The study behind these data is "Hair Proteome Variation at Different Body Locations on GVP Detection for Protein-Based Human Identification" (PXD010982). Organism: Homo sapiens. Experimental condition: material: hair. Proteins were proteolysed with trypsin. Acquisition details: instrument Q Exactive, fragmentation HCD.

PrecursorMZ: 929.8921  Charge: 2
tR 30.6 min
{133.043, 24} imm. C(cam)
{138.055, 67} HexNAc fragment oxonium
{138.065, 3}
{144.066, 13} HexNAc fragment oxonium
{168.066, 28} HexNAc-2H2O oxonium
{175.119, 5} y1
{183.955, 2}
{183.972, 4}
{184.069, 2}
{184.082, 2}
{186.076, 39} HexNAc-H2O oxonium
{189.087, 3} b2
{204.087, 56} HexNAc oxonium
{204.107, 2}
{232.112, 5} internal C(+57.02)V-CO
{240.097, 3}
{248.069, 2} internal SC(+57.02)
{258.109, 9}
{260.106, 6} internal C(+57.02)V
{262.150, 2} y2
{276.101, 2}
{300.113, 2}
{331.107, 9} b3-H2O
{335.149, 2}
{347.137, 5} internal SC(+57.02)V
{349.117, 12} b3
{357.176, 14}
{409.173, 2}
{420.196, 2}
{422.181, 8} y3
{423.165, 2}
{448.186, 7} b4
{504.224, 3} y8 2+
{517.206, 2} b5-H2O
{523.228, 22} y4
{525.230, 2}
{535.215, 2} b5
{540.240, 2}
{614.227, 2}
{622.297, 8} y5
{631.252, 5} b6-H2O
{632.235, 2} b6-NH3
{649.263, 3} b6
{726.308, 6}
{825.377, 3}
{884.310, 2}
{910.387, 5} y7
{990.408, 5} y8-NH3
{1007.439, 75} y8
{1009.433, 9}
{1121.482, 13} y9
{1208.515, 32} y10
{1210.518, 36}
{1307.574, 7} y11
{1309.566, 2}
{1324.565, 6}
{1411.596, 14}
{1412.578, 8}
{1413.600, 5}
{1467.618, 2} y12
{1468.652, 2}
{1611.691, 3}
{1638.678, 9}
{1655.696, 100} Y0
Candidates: {"TSC(+57.02)VSNPC(+57.02)QVTC(+57.02)SR with O-linked sugar of composition HexNAc1 (+203.079 Da); the site is not settled": "90%"}